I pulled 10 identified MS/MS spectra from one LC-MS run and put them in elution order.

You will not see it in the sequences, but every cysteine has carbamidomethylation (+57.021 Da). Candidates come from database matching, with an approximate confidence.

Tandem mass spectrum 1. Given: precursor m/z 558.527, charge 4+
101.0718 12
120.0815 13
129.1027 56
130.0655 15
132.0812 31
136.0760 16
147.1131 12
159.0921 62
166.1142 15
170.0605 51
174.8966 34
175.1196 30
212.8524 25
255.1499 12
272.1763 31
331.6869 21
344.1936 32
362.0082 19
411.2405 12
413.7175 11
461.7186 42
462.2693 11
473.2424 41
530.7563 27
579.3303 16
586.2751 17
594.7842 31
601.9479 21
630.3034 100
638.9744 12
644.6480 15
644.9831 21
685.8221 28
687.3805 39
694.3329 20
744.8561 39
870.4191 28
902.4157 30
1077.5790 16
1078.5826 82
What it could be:
* WLKPAM[Oxidation]TQAQDEVEQERR, 99%
PTMs: oxidation on M6 | Theoretical neutral mass: 2230.0801 Da | Cleavages seen: 10 of 17 | Species: Homo sapiens | Residues the ladder does not order: W1-L2, P4-M6, E12-E16
Annotated peaks:
101.0718 12 Imm-Q
120.0815 13 ?
129.1027 56 ?
130.0655 15 ?
132.0812 31 ?
136.0760 16 ?
147.1131 12 ?
159.0921 62 Imm-W
166.1142 15 y2(2+)
170.0605 51 ?
174.8966 34 ?
175.1196 30 y1
212.8524 25 ?
255.1499 12 ?
272.1763 31 a2
331.6869 21 ?
344.1936 32 ?
362.0082 19 ?
411.2405 12 b3-NH3
413.7175 11 b7-H2O(2+)
461.7186 42 ?
462.2693 11 ?
473.2424 41 y7(2+)
530.7563 27 y8(2+)
579.3303 16 b5-NH3
586.2751 17 y9-NH3(2+)
594.7842 31 y9(2+)
601.9479 21 y15(3+)
630.3034 100 y10(2+)
638.9744 12 ?
644.6480 15 y16(3+)
644.9831 21 y16(3+)+i
685.8221 28 y11-NH3(2+)
687.3805 39 ?
694.3329 20 y11(2+)
744.8561 39 y12(2+)
870.4191 28 y15-CH4SO(2+)
902.4157 30 y15(2+)
1077.5790 16 ?
1078.5826 82 ?

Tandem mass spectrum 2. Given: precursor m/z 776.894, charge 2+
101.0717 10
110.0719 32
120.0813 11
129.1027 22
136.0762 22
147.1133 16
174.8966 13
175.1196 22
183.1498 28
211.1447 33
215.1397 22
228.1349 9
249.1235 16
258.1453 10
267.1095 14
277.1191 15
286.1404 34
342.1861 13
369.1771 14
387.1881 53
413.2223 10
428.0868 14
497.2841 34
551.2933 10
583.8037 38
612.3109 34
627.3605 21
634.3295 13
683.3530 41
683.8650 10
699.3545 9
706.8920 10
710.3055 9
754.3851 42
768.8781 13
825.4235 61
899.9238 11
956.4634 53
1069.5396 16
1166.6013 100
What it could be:
* GDITPLMAAAN[Deamidated]GGHVK, 99%
PTMs: deamidation on N11 | Theoretical neutral mass: 1551.7715 Da | Cleavages seen: 10 of 15 | Species: Homo sapiens | Residues the ladder does not order: G1-I3, G12-V15
Annotated peaks:
101.0717 10 ?
110.0719 32 Imm-H
120.0813 11 ?
129.1027 22 y1-H2O
136.0762 22 ?
147.1133 16 y1
174.8966 13 ?
175.1196 22 ?
183.1498 28 int. PL-CO
211.1447 33 int. PL
215.1397 22 int. IT
228.1349 9 ?
249.1235 16 ?
258.1453 10 a3
267.1095 14 ?
277.1191 15 ?
286.1404 34 b3
342.1861 13 int. PLM
369.1771 14 b4-H2O
387.1881 53 b4
413.2223 10 int. PLMA
428.0868 14 ?
497.2841 34 y5
551.2933 10 ?
583.8037 38 y12(2+)
612.3109 34 y6
627.3605 21 ?
634.3295 13 y13(2+)
683.3530 41 y7
683.8650 10 ?
699.3545 9 ?
706.8920 10 ?
710.3055 9 ?
754.3851 42 y8
768.8781 13 ?
825.4235 61 y9
899.9238 11 ?
956.4634 53 y10
1069.5396 16 y11
1166.6013 100 y12

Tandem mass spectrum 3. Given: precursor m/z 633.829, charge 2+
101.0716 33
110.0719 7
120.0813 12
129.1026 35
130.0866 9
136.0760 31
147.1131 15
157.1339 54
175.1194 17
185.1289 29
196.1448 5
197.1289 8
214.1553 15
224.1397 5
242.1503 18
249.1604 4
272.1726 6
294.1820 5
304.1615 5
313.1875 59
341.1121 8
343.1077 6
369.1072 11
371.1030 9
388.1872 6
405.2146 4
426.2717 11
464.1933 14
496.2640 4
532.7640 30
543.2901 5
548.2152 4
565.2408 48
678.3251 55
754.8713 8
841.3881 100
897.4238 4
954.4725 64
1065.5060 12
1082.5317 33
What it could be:
* AIQLYLTCER, 99%
PTMs: only the fixed ones | Theoretical neutral mass: 1265.6438 Da | Cleavages seen: 8 of 9 | Species: Homo sapiens | Residues the ladder does not order: A1-I2
Annotated peaks:
101.0716 33 Imm-Q
110.0719 7 ?
120.0813 12 ?
129.1026 35 ?
130.0866 9 ?
136.0760 31 Imm-Y
147.1131 15 ?
157.1339 54 a2
175.1194 17 y1
185.1289 29 b2
196.1448 5 ?
197.1289 8 ?
214.1553 15 int. IQ-CO
224.1397 5 ?
242.1503 18 int. IQ
249.1604 4 ?
272.1726 6 ?
294.1820 5 ?
304.1615 5 y2
313.1875 59 b3
341.1121 8 ?
343.1077 6 ?
369.1072 11 ?
371.1030 9 ?
388.1872 6 ?
405.2146 4 int. QLY
426.2717 11 b4
464.1933 14 y3
496.2640 4 ?
532.7640 30 y8-H2O(2+)
543.2901 5 ?
548.2152 4 y4-NH3
565.2408 48 y4
678.3251 55 y5
754.8713 8 ?
841.3881 100 y6
897.4238 4 ?
954.4725 64 y7
1065.5060 12 y8-NH3
1082.5317 33 y8

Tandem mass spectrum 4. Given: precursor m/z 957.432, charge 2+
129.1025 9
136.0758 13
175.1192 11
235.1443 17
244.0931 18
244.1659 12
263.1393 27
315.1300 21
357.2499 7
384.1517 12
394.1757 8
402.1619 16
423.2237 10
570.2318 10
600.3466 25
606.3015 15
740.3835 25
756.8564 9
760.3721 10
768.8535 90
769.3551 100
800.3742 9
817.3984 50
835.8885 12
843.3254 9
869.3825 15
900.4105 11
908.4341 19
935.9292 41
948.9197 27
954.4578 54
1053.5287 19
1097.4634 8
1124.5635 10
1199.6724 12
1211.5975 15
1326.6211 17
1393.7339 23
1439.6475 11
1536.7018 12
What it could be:
* [Carbamyl]-AEASWDSAVHGCPQLSR, 99%
PTMs: carbamylation on the N-terminus | Theoretical neutral mass: 1912.8486 Da | Cleavages seen: 13 of 16 | Species: Homo sapiens | Residues the ladder does not order: P13-S16
Annotated peaks:
129.1025 9 ?
136.0758 13 ?
175.1192 11 y1
235.1443 17 ?
244.0931 18 b2
244.1659 12 ?
263.1393 27 ?
315.1300 21 b3
357.2499 7 ?
384.1517 12 b4-H2O
394.1757 8 ?
402.1619 16 b4
423.2237 10 ?
570.2318 10 b5-H2O
600.3466 25 y5
606.3015 15 y11(2+)
740.3835 25 ?
756.8564 9 y13(2+)
760.3721 10 y6
768.8535 90 ?
769.3551 100 ?
800.3742 9 y14(2+)
817.3984 50 y7
835.8885 12 y15(2+)
843.3254 9 b8-H2O
869.3825 15 ?
900.4105 11 y16(2+)
908.4341 19 ?
935.9292 41 ?
948.9197 27 prec-NH3(2+)
954.4578 54 y8
1053.5287 19 y9
1097.4634 8 b10
1124.5635 10 y10
1199.6724 12 ?
1211.5975 15 y11
1326.6211 17 y12
1393.7339 23 ?
1439.6475 11 ?
1536.7018 12 ?
Likely also present: VYLPPLDSGTPNTYCSK/2 at m/z 956.46, with b2 263.14, y3 394.18, y7 869.38, y13 1439.65, y14 1536.70

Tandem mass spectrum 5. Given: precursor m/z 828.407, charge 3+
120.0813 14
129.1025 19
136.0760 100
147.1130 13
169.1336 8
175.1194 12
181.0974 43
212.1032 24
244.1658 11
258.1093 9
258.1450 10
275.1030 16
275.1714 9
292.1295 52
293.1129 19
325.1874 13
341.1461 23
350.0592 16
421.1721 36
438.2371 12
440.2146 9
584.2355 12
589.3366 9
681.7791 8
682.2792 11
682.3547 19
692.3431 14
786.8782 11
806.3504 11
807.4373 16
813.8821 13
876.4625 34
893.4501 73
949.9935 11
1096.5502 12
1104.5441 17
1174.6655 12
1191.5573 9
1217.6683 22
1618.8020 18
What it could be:
* YQEYIPVQTGAHADLNPFYQK as its M+1 isotope, 90%
PTMs: none | Theoretical neutral mass: 2481.1965 Da | Cleavages seen: 7 of 20 | Species: Homo sapiens | Residues the ladder does not order: Y1-Q2, I5-N16, P17-F18
Annotated peaks:
120.0813 14 Imm-F
129.1025 19 y1-H2O
136.0760 100 Imm-Y
147.1130 13 y1
169.1336 8 ?
175.1194 12 ?
181.0974 43 ?
212.1032 24 int. NP
244.1658 11 ?
258.1093 9 int. QE
258.1450 10 y2-NH3
275.1030 16 b2-NH3
275.1714 9 y2
292.1295 52 b2
293.1129 19 int. EY
325.1874 13 int. PVQ
341.1461 23 ?
350.0592 16 ?
421.1721 36 b3
438.2371 12 y3
440.2146 9 int. DLNP
584.2355 12 b4
589.3366 9 ?
681.7791 8 ?
682.2792 11 ?
682.3547 19 y5
692.3431 14 ?
786.8782 11 y14-NH3(2+)
806.3504 11 ?
807.4373 16 ?
813.8821 13 ?
876.4625 34 ?
893.4501 73 ?
949.9935 11 y17(2+)
1096.5502 12 ?
1104.5441 17 ?
1174.6655 12 ?
1191.5573 9 ?
1217.6683 22 ?
1618.8020 18 ?

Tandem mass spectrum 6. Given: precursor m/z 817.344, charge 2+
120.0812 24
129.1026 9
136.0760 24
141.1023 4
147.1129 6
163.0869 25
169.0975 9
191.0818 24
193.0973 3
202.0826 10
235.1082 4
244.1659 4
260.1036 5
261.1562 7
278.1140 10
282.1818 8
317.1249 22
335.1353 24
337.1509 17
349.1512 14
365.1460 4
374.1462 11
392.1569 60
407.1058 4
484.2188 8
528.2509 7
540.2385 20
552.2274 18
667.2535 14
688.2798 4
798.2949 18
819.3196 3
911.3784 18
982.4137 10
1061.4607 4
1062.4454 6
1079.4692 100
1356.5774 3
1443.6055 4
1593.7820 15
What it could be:
* [Carbamyl]-FSGGYPALMDCMNK, 99%
PTMs: carbamylation on the N-terminus | Theoretical neutral mass: 1632.6735 Da | Cleavages seen: 12 of 13 | Species: Homo sapiens | Residues the ladder does not order: C11-M12
Annotated peaks:
120.0812 24 Imm-F
129.1026 9 y1-H2O
136.0760 24 Imm-Y
141.1023 4 int. PA-CO
147.1129 6 y1
163.0869 25 a1
169.0975 9 int. PA
191.0818 24 b1
193.0973 3 ?
202.0826 10 int. SGG
235.1082 4 ?
244.1659 4 ?
260.1036 5 b2-H2O
261.1562 7 y2
278.1140 10 b2
282.1818 8 int. PAL
317.1249 22 b3-H2O
335.1353 24 b3
337.1509 17 ?
349.1512 14 ?
365.1460 4 int. SGGY
374.1462 11 b4-H2O
392.1569 60 b4
407.1058 4 int. MDC
484.2188 8 ?
528.2509 7 int. PALMD
540.2385 20 y9(2+)
552.2274 18 y4
667.2535 14 y5
688.2798 4 int. PALMDC
798.2949 18 y6
819.3196 3 ?
911.3784 18 y7
982.4137 10 y8
1061.4607 4 y9-H2O
1062.4454 6 y9-NH3
1079.4692 100 y9
1356.5774 3 y12
1443.6055 4 y13
1593.7820 15 ?

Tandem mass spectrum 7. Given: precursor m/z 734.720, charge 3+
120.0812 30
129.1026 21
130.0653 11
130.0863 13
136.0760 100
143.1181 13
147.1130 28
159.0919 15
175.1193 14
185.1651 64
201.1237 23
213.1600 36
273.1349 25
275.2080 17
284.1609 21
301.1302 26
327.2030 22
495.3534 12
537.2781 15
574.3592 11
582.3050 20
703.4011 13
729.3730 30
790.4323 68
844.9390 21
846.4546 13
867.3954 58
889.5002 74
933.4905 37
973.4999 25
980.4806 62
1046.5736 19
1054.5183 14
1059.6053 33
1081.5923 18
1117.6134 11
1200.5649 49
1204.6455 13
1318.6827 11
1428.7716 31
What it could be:
* [Carbamyl]-VGSHITGGDIYGIVSENSLIK, 99%
PTMs: carbamylation on the N-terminus | Theoretical neutral mass: 2201.1328 Da | Cleavages seen: 10 of 20 | Species: Homo sapiens | Residues the ladder does not order: V1-I5, T6-D9, N17-I20
Annotated peaks:
120.0812 30 ?
129.1026 21 y1-H2O
130.0653 11 ?
130.0863 13 y1-NH3
136.0760 100 Imm-Y
143.1181 13 ?
147.1130 28 y1
159.0919 15 ?
175.1193 14 ?
185.1651 64 int. IV-CO
201.1237 23 int. SL
213.1600 36 int. IV
273.1349 25 ?
275.2080 17 ?
284.1609 21 ?
301.1302 26 ?
327.2030 22 ?
495.3534 12 ?
537.2781 15 b5
574.3592 11 y5
582.3050 20 ?
703.4011 13 y6
729.3730 30 ?
790.4323 68 y7
844.9390 21 ?
846.4546 13 ?
867.3954 58 b9
889.5002 74 y8
933.4905 37 ?
973.4999 25 ?
980.4806 62 b10
1046.5736 19 ?
1054.5183 14 ?
1059.6053 33 y10
1081.5923 18 ?
1117.6134 11 ?
1200.5649 49 b12
1204.6455 13 ?
1318.6827 11 ?
1428.7716 31 ?

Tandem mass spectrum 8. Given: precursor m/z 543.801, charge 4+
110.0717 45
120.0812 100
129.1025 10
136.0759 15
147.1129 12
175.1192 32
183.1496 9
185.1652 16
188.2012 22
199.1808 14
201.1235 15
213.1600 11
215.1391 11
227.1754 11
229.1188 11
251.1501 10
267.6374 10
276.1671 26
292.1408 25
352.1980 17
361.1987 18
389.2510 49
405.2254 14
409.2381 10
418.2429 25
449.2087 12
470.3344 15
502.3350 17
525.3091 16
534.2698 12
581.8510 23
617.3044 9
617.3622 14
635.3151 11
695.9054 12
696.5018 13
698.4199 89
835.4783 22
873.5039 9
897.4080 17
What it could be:
* PGHIETFDLLTLHPIEIAR, 99%
PTMs: none | Theoretical neutral mass: 2171.1739 Da | Cleavages seen: 11 of 18 | Species: Homo sapiens | Residues the ladder does not order: P1-H3, T11-L12, P14-A18
Annotated peaks:
110.0717 45 Imm-H
120.0812 100 Imm-F
129.1025 10 ?
136.0759 15 ?
147.1129 12 ?
175.1192 32 y1
183.1496 9 ?
185.1652 16 ?
188.2012 22 ?
199.1808 14 int. LL-CO
201.1235 15 int. DL-CO
213.1600 11 ?
215.1391 11 int. LT
227.1754 11 int. LL
229.1188 11 int. DL
251.1501 10 int. HI
267.6374 10 b5(2+)
276.1671 26 ?
292.1408 25 b3
352.1980 17 int. TLH
361.1987 18 ?
389.2510 49 ?
405.2254 14 b4
409.2381 10 y7-H2O(2+)
418.2429 25 y7(2+)
449.2087 12 b8(2+)
470.3344 15 ?
502.3350 17 ?
525.3091 16 y9(2+)
534.2698 12 b5
581.8510 23 y10(2+)
617.3044 9 b6-H2O
617.3622 14 ?
635.3151 11 b6
695.9054 12 y12(2+)
696.5018 13 ?
698.4199 89 y6
835.4783 22 y7
873.5039 9 ?
897.4080 17 b8

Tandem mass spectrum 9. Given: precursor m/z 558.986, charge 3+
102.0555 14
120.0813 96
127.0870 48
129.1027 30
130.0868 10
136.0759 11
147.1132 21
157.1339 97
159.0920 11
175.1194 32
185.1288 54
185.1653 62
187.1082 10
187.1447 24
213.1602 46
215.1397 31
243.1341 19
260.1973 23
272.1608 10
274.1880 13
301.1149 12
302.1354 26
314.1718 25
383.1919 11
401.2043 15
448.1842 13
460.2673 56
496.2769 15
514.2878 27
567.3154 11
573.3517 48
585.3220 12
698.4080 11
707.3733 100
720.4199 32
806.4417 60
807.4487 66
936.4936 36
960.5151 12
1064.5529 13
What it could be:
* ALELTGLK[Carbamyl]VFGNEIK, 99%
PTMs: carbamylation on K8 | Theoretical neutral mass: 1673.9352 Da | Cleavages seen: 8 of 14 | Species: Homo sapiens | Residues the ladder does not order: A1-L2, L4-G6, F10-E13
Annotated peaks:
102.0555 14 Imm-E
120.0813 96 Imm-F
127.0870 48 ?
129.1027 30 y1-H2O
130.0868 10 y1-NH3
136.0759 11 ?
147.1132 21 y1
157.1339 97 a2
159.0920 11 ?
175.1194 32 ?
185.1288 54 b2
185.1653 62 ?
187.1082 10 ?
187.1447 24 int. LT-CO
213.1602 46 ?
215.1397 31 int. LT
243.1341 19 int. LE
260.1973 23 y2
272.1608 10 int. LTG
274.1880 13 ?
301.1149 12 int. GNE
302.1354 26 ?
314.1718 25 b3
383.1919 11 ?
401.2043 15 int. ELTG
448.1842 13 int. FGNE
460.2673 56 ?
496.2769 15 ?
514.2878 27 ?
567.3154 11 b6-H2O
573.3517 48 ?
585.3220 12 b6
698.4080 11 b7
707.3733 100 y6
720.4199 32 ?
806.4417 60 y7
807.4487 66 ?
936.4936 36 ?
960.5151 12 y8-NH3
1064.5529 13 ?
Likely also present: VIVSDVQESFIWVR/3 at m/z 559.64, with y1 175.12, b2 213.16, y2 274.19, y3 460.27, b5 514.29, y4 573.35, y5 720.42, y6 807.45, y7 936.49, y8 1064.55

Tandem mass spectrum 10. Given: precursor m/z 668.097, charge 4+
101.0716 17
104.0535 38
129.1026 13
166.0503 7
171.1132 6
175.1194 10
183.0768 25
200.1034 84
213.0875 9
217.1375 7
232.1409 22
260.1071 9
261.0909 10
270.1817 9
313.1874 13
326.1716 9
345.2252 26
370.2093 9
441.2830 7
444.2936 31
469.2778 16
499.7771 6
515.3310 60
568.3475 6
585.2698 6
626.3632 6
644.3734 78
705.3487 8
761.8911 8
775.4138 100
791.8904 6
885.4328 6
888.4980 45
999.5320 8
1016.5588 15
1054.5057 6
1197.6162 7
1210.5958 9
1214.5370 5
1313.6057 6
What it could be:
* AQIGVVDDEAKAPDLMQIMEAVLGR, 99%
PTMs: none | Theoretical neutral mass: 2668.3564 Da | Cleavages seen: 17 of 24 | Species: Homo sapiens | Residues the ladder does not order: A1-Q2, D7-A12, P13-D14
Annotated peaks:
101.0716 17 Imm-Q
104.0535 38 Imm-M
129.1026 13 ?
166.0503 7 ?
171.1132 6 int. IG
175.1194 10 y1
183.0768 25 b2-NH3
200.1034 84 b2
213.0875 9 int. PD
217.1375 7 ?
232.1409 22 y2
260.1071 9 int. MQ
261.0909 10 int. ME
270.1817 9 int. IGV
313.1874 13 b3
326.1716 9 int. PDL
345.2252 26 y3
370.2093 9 b4
441.2830 7 a5
444.2936 31 y4
469.2778 16 b5
499.7771 6 y9-H2O(2+)
515.3310 60 y5
568.3475 6 b6
585.2698 6 int. PDLMQ
626.3632 6 y6-H2O
644.3734 78 y6
705.3487 8 b14(2+)
761.8911 8 b15(2+)
775.4138 100 y7
791.8904 6 ?
885.4328 6 ?
888.4980 45 y8
999.5320 8 y9-NH3
1016.5588 15 y9
1054.5057 6 ?
1197.6162 7 b12
1210.5958 9 ?
1214.5370 5 ?
1313.6057 6 ?

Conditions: Origin (species): Homo sapiens. Sample conditions: material: bladder tissue; method: LC-MS/MS, Q Exactive HF. Protein digestion was performed with trypsin. Fragmentation: HCD.